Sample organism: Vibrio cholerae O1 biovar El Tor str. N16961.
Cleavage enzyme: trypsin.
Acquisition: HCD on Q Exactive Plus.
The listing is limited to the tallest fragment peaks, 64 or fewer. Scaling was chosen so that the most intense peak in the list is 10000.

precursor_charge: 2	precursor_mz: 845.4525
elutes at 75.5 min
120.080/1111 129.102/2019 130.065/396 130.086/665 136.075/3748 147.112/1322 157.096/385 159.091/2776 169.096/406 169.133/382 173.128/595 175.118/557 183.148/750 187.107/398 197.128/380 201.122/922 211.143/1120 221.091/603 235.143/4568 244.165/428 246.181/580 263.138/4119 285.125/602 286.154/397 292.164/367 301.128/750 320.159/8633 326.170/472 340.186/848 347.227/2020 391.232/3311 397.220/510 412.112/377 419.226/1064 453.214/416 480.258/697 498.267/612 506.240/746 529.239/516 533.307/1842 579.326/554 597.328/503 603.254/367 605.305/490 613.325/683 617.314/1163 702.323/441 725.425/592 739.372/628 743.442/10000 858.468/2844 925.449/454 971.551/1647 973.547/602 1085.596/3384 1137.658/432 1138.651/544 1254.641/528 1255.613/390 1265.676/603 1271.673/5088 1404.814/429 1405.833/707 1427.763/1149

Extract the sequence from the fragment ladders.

With m/z 845.4525 and charge 2+, the precursor has a neutral mass of 1688.890 Da.

From the C-terminus, the y series, with water plus one proton (19.018) as its origin:
y1 147.112: +128.094 = K
y2 246.181: +99.069 = V
y3 347.227: +101.046 = T
y4 533.307: +186.080 = W
y6 743.442: +210.135 = maybe L/I + P; order not shown
y7 858.468: +115.026 = D
y8 971.551: +113.083 = L/I
y9 1085.596: +114.045 = N
y10 1271.673: +186.077 = W
y ion 1427.763: +156.090 = maybe R, or G + V; order not shown
Gap between the last y ion and the whole peptide (MH+): 262.13 = maybe V + Y; order not shown

b series, read from the N-terminus, beginning at a proton (1.007):
b2 263.138: +262.131 = maybe V + Y; order not shown
b3 320.159: +57.021 = G
b4 419.226: +99.067 = V
b5 605.305: +186.079 = W

What the steps support is <gap 262.131>GVWNLD<gap 210.135>WTVK; they leave the rest open. I and L are not distinguished.

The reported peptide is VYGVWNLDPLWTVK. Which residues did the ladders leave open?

VY accounts for the 262.131 gap (calc. 262.132).
PL accounts for the 210.135 gap (calc. 210.137).
The whole peptide comes to 1688.893 Da, against 1688.890 measured.

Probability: 99%
Peak identities: 129.102 = y1-H2O, 130.086 = y1-NH3, 136.075 = imm. Y, 147.112 = y1, 157.096 = int. GV, 159.091 = imm. W, 173.128 = int. TV-CO, 183.148 = int. PL-CO, 201.122 = int. TV, 211.143 = int. PL, 221.091 = int. YG, 235.143 = a2, 246.181 = y2, 263.138 = b2, 286.154 = int. VW, 292.164 = a3, 301.128 = int. WN, 320.159 = b3, 326.170 = int. LDP, 347.227 = y3, 391.232 = a4, 397.220 = int. PLW, 419.226 = b4, 498.267 = int. PLWT, 506.240 = int. YGVW, 529.239 = int. WNLD, 533.307 = y4, 605.305 = b5, 702.323 = b6-NH3, 725.425 = y6-H2O, 743.442 = y6, 858.468 = y7, 971.551 = y8, 1085.596 = y9, 1254.641 = y10-NH3, 1271.673 = y10, 1427.763 = y12